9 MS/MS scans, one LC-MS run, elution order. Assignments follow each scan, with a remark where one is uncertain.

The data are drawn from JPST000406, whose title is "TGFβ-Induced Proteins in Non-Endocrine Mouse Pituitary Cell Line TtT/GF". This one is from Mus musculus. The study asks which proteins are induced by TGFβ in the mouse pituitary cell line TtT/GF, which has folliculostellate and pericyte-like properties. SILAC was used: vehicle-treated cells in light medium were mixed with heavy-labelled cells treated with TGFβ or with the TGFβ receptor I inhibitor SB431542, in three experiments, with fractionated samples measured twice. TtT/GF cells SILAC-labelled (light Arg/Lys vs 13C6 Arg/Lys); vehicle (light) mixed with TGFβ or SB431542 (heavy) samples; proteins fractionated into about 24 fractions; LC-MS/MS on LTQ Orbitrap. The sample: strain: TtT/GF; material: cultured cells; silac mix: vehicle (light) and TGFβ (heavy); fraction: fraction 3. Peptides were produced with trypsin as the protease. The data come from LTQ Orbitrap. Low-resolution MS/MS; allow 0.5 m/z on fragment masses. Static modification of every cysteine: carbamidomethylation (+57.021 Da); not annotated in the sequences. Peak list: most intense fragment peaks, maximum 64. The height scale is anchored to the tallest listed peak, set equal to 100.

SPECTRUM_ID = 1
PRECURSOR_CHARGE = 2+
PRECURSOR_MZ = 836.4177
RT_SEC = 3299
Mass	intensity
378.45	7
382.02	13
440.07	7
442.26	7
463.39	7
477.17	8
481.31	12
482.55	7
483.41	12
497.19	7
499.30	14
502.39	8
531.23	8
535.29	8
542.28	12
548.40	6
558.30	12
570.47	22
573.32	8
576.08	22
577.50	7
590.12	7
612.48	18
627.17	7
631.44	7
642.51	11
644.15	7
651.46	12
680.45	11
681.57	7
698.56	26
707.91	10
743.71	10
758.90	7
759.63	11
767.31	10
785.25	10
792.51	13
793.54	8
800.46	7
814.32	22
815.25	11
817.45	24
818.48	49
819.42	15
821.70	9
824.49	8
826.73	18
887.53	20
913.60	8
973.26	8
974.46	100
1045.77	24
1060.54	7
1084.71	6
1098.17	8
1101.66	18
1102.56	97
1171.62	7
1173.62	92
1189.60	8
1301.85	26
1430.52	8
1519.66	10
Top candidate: ADALQAGASQFETSAAK(+6.02)
Probability correct: 0.99
Other possibilities: none
Matched peaks: 483.41 = y5+ | 612.48 = y6+ | 759.63 = y7+ | 887.53 = y8+ | 974.46 = y9+ | 1045.77 = y10+ | 1102.56 = y11+ | 1173.62 = y12+ | 1301.85 = y13+ | 651.46 = y13++ | 707.91 = y14++ | 743.71 = y15++ | 499.30 = b5+ | 570.47 = b6+ | 698.56 = b8+ | 785.25 = b9+ | 913.60 = b10+ | 1060.54 = b11+ | 1189.60 = b12+ | 1519.66 = b16+ | 1084.71 = y11-H2O+ | 642.51 = y13-H2O++ | 481.31 = b5-H2O+ | 680.45 = b8-H2O+ | 1171.62 = b12-H2O+ | 542.28 = a6+

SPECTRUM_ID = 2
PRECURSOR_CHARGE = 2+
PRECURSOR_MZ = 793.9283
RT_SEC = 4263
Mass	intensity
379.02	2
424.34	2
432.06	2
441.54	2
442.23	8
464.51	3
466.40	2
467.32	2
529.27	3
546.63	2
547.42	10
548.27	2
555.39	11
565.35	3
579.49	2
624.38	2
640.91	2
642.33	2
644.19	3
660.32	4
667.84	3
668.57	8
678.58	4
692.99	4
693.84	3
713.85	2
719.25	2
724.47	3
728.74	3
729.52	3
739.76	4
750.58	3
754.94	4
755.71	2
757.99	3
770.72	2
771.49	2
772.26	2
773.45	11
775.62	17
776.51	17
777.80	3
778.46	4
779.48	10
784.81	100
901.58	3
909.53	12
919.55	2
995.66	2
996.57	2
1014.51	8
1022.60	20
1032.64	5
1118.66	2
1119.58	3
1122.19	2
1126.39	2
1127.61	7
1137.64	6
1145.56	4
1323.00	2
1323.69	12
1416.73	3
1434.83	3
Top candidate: EK(+6.02)GEDLIQILCEK(+6.02)
Probability correct: 0.99
Other possibilities: none
Matched peaks: 442.23 = y3+ | 555.39 = y4+ | 668.57 = y5+ | 909.53 = y7+ | 1022.60 = y8+ | 1137.64 = y9+ | 1323.69 = y11+ | 565.35 = b5+ | 919.55 = b8+ | 1032.64 = b9+ | 1145.56 = b10+ | 1434.83 = b12+ | 778.46 = y6-H2O+ | 779.48 = y6-NH3+ | 1119.58 = y9-H2O+ | 547.42 = b5-H2O+ | 660.32 = b6-H2O+ | 773.45 = b7-H2O+ | 901.58 = b8-H2O+ | 1014.51 = b9-H2O+ | 1127.61 = b10-H2O+ | 1416.73 = b12-H2O+ | 784.81 = precursor-H2O++

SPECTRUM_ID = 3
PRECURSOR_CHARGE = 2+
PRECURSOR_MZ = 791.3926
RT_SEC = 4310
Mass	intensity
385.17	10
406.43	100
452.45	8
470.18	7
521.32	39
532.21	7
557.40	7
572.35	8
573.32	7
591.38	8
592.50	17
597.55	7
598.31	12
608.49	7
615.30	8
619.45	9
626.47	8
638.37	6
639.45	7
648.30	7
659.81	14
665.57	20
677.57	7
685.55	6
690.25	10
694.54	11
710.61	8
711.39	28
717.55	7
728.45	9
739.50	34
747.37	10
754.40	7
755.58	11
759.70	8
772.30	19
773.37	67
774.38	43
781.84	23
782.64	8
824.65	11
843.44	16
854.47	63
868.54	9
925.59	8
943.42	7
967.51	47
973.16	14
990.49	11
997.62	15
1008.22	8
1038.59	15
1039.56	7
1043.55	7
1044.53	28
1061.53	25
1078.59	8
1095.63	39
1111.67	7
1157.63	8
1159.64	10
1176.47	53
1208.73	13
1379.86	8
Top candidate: AMGNLQIDFADPQR(+6.02)
Probability correct: 0.99
Other possibilities: none
Matched peaks: 406.43 = y3+ | 521.32 = y4+ | 592.50 = y5+ | 739.50 = y6+ | 854.47 = y7+ | 967.51 = y8+ | 1095.63 = y9+ | 1208.73 = y10+ | 1379.86 = y12+ | 615.30 = b6+ | 728.45 = b7+ | 843.44 = b8+ | 990.49 = b9+ | 1061.53 = b10+ | 1176.47 = b11+ | 1078.59 = y9-NH3+ | 470.18 = b5-NH3+ | 598.31 = b6-NH3+ | 711.39 = b7-NH3+ | 1043.55 = b10-H2O+ | 1044.53 = b10-NH3+ | 1159.64 = b11-NH3+

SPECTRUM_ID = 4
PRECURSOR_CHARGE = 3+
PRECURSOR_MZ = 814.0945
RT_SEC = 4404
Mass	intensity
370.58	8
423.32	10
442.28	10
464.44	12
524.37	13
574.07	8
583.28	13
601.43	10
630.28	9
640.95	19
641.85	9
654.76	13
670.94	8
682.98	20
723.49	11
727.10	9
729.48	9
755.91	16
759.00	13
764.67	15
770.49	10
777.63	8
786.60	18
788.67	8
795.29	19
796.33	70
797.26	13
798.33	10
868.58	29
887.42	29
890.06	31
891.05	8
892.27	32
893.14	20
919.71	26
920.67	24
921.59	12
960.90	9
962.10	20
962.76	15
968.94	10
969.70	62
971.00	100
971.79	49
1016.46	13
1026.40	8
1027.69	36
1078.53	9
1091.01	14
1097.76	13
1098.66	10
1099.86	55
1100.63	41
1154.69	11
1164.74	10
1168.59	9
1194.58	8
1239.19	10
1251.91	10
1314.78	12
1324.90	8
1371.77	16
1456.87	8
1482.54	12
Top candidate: IEGSITGPSVEIGTPDVDVHGLGGK(+6.02)
Probability correct: 0.90
Other possibilities: none
Matched peaks: 574.07 = y6+ | 788.67 = y8+ | 887.42 = y9+ | 892.27 = y18++ | 971.00 = y20++ | 1027.69 = y21++ | 1099.86 = y23++ | 777.63 = b16++ | 962.10 = y20-H2O++ | 1078.53 = b22-H2O++ | 583.28 = b6-H2O+ or b12-H2O++ | 770.49 = y8-H2O+ or y24-H2O+++

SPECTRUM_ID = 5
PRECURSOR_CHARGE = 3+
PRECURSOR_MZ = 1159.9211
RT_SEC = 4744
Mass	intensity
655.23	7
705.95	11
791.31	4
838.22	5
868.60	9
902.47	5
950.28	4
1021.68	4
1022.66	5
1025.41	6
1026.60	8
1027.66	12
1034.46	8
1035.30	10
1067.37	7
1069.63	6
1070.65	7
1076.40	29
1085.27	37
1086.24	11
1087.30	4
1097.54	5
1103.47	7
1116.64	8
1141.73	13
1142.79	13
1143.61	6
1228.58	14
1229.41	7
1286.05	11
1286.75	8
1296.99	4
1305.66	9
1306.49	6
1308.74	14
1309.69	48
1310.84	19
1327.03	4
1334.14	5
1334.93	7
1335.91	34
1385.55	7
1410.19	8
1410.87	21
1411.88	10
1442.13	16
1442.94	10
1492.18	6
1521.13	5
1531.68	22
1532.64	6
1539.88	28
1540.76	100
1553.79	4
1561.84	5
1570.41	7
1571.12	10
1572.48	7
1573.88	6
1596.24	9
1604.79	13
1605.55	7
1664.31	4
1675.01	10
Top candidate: GLVEPVNVVDNGDGTHTVTYTPSQEGPYIVSVK(+6.02)
Probability correct: 0.99
Other possibilities: none
Matched peaks: 868.60 = y8+ | 1309.69 = y12+ | 1410.87 = y13+ | 705.95 = y13++ | 1573.88 = y14+ | 1675.01 = y15+ | 838.22 = y15++ | 1228.58 = y23++ | 1286.05 = y24++ | 1335.91 = y25++ | 1385.55 = y26++ | 1442.13 = y27++ | 1540.76 = y29++ | 1027.66 = y29+++ | 1022.66 = b10+ | 1308.74 = b13+ | 902.47 = b18++ | 1034.46 = b20++ | 1085.27 = b21++ | 1305.66 = b25++ | 1334.14 = b26++ | 1570.41 = b30++ | 1604.79 = y30++ or b31-H2O++ | 1310.84 = y12+ M+1 | 1411.88 = y13+ M+1

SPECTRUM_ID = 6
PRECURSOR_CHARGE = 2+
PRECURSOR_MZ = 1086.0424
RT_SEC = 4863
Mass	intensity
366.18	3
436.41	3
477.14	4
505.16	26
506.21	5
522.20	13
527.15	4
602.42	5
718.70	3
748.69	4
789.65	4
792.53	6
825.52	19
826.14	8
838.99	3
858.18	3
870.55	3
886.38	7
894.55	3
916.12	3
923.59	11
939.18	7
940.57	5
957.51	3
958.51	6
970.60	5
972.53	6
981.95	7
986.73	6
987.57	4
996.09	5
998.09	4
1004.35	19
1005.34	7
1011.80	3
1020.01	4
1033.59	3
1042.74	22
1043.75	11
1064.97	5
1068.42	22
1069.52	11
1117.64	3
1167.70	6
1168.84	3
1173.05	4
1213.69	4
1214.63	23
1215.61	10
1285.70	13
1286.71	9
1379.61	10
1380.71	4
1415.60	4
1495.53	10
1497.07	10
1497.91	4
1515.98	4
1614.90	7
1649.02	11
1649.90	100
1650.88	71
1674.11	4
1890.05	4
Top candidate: GPGNPVPGPLAPLPDYMSEEK(+6.02)
Probability correct: 0.99
Other possibilities: none
Matched peaks: 792.53 = y6+ | 1004.35 = y8+ | 1117.64 = y9+ | 1214.63 = y10+ | 1285.70 = y11+ | 1495.53 = y13+ | 1649.90 = y15+ | 825.52 = y15++ | 923.59 = y17++ | 522.20 = b6+ | 886.38 = b10+ | 957.51 = b11+ | 1167.70 = b13+ | 1379.61 = b15+ | 1890.05 = b19+ | 505.16 = b6-NH3+ | 602.42 = b7-NH3+ | 940.57 = b11-NH3+ | 506.21 = b6-NH3+ M+1 | 1005.34 = y8+ M+1 | 1168.84 = b13+ M+1 | 1215.61 = y10+ M+1 | 1286.71 = y11+ M+1 | 1650.88 = y15+ M+1

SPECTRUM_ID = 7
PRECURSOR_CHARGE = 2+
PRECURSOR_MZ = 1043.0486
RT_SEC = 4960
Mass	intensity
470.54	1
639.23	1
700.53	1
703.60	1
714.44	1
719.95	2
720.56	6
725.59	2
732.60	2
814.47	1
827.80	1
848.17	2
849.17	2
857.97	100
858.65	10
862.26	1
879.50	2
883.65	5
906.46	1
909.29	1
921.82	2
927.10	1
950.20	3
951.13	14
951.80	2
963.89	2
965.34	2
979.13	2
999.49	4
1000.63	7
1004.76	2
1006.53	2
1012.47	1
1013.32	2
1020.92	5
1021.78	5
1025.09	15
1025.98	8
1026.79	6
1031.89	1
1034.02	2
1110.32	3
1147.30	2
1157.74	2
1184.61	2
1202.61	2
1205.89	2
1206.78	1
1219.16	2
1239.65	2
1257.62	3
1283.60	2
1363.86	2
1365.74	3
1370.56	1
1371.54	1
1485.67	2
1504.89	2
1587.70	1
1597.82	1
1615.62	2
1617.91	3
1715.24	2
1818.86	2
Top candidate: IAWPPPAELGGSGSALEEGIK(+6.02)
Probability correct: 0.35
Other possibilities: KEVIM(+15.99)GRPGTVWTNVEPR (prob. 0.10)
More than one sequence is compatible with the scan.
Matched peaks for the leading candidate: 1617.91 = y17+ | 857.97 = y18++ | 951.13 = y19++

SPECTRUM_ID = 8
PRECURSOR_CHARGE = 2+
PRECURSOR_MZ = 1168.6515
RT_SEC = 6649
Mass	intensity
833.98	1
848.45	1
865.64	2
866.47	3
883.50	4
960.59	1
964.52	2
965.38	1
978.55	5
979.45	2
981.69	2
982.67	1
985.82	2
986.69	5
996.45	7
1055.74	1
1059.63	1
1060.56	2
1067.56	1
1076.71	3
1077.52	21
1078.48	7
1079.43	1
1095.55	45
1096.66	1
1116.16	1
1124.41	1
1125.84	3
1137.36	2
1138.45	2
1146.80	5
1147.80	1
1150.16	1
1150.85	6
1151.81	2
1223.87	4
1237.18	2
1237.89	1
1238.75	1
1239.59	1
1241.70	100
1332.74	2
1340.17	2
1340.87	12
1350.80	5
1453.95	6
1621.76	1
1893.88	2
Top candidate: GTVLLADNVIVPGTPDFLAYVR(+6.02)
Probability correct: 0.90
Other possibilities: none
Matched peaks: 986.69 = y8+ | 1241.70 = y11+ | 1340.87 = y12+ | 1453.95 = y13+ | 883.50 = b9+ | 996.45 = b10+ | 1095.55 = b11+ | 1350.80 = b14+ | 1893.88 = b19+ | 1223.87 = y11-H2O+ | 866.47 = b9-NH3+ | 978.55 = b10-H2O+ | 1077.52 = b11-H2O+ | 1078.48 = b11-H2O+ M+1 | 1096.66 = b11+ M+1

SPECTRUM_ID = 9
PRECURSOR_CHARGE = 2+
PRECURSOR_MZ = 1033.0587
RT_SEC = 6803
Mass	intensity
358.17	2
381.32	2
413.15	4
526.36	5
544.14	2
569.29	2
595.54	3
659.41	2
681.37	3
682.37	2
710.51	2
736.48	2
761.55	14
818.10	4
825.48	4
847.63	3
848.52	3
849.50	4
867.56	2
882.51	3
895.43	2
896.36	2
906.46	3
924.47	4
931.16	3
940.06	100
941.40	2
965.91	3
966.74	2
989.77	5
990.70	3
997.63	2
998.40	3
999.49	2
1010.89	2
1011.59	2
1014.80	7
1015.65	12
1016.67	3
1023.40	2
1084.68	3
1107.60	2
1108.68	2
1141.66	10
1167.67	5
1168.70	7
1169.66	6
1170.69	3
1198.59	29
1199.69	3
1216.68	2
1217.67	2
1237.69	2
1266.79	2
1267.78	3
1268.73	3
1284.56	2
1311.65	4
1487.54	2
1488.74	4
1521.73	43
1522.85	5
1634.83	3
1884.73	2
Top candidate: SVPFLPLLGGCVDDTILSR(+6.02)
Probability correct: 0.99
Other possibilities: none
Matched peaks: 381.32 = y3+ | 595.54 = y5+ | 825.48 = y7+ | 1084.68 = y9+ | 1198.59 = y11+ | 1311.65 = y12+ | 1521.73 = y14+ | 761.55 = y14++ | 1634.83 = y15+ | 818.10 = y15++ | 940.06 = y17++ | 989.77 = y18++ | 867.56 = b8+ | 882.51 = y16-H2O++ | 413.15 = b4-H2O+ | 526.36 = b5-H2O+ | 736.48 = b7-H2O+ | 849.50 = b8-H2O+ | 1141.66 = y10+ or b11+ | 1199.69 = y11+ M+1 | 1522.85 = y14+ M+1